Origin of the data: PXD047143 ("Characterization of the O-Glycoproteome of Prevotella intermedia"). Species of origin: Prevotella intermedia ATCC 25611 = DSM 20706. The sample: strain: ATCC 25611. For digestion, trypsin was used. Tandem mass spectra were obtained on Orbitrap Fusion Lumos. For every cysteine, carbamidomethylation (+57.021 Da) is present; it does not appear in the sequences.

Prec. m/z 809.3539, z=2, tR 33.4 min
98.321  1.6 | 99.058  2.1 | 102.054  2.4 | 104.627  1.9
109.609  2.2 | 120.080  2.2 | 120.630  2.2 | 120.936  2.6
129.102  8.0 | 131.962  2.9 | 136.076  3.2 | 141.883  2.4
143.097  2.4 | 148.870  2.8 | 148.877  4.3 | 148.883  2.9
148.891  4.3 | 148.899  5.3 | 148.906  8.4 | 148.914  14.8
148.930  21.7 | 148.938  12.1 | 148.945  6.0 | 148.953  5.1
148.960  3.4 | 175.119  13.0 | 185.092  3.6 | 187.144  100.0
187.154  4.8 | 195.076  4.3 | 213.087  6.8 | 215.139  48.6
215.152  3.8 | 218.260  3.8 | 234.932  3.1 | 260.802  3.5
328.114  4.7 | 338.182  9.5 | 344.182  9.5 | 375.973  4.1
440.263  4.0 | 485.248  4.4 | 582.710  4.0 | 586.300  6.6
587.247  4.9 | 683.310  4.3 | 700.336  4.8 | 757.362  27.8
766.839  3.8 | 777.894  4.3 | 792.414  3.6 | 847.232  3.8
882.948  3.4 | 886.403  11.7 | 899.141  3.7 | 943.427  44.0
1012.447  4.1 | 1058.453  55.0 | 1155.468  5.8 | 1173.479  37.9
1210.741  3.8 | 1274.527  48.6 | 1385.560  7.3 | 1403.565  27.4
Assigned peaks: 187.144 (a(2)), 1058.453 (y(9)), 1274.527 (y(11)), 215.139 (b(2)), 943.427 (y(8)), 1173.479 (y(10)), 757.362 (y(6)), 1403.565 (y(12)), 175.119 (y(1)), 886.403 (y(7)), 338.182 (y(2)), 344.182 (b(3)), 1385.560 (y(12)-H2O), 586.300 (y(4)), 1155.468 (y(10)-H2O), 587.247 (y(10)++), 700.336 (y(5)), 485.248 (y(3)), 683.310 (y(5)-NH3), 136.076 (imm Y), 102.054 (imm E), 120.080 (imm F)
Top candidate: TLETDN[+0.9840]GEGNTFYR (0.99)
Chemical formula: C68H100N18O28
Theoretical neutral mass: 1616.6954 Da
Precursor mass error: -1.4 ppm
Share of listed intensity explained: 71%
Bonds covered: 12 of 13
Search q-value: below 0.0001
Order taken from the database: T1-L2